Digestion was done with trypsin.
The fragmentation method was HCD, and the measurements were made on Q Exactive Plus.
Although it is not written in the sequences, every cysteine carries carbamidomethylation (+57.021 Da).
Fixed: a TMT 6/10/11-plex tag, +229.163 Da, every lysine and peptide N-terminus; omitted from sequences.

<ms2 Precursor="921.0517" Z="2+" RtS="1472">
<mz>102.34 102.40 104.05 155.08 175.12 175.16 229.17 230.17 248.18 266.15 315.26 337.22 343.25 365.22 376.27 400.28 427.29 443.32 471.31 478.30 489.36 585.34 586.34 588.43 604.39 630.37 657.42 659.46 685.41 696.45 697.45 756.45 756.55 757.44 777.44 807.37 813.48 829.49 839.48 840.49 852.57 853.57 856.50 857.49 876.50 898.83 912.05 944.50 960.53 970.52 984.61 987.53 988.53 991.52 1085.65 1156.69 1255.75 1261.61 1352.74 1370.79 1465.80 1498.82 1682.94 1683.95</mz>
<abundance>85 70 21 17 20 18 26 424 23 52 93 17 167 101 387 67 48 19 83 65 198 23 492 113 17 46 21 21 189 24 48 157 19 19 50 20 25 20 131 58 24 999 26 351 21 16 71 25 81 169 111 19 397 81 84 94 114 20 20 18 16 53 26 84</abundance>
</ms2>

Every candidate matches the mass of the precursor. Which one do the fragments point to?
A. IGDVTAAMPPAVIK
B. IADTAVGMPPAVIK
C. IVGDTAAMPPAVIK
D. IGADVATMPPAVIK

The answer is D.

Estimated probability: 99%
Peak assignments: immonium M at 104.05 | cleaved tag at 230.17 | internal PPA at 266.15 | a1 at 315.26 | b1 at 343.25 | internal PPAV at 365.22 | y1 at 376.27 | b2 at 400.28 | a3 at 443.32 | b3 at 471.31 | internal PPAVI at 478.30 | y2 at 489.36 | b4 at 586.34 | y3 at 588.43 | y4 at 659.46 | b5 at 685.41 | b6 at 756.45 | a7 at 829.49 | b7-18 at 839.48 | y6 at 853.57 | b7 at 857.49 | parent-18^2+ at 912.05 | b8-18 at 970.52 | y7 at 984.61 | b8 at 988.53 | y8 at 1085.65 | y9 at 1156.69 | y10 at 1255.75 | b12 at 1352.74 | y11 at 1370.79 | b13 at 1465.80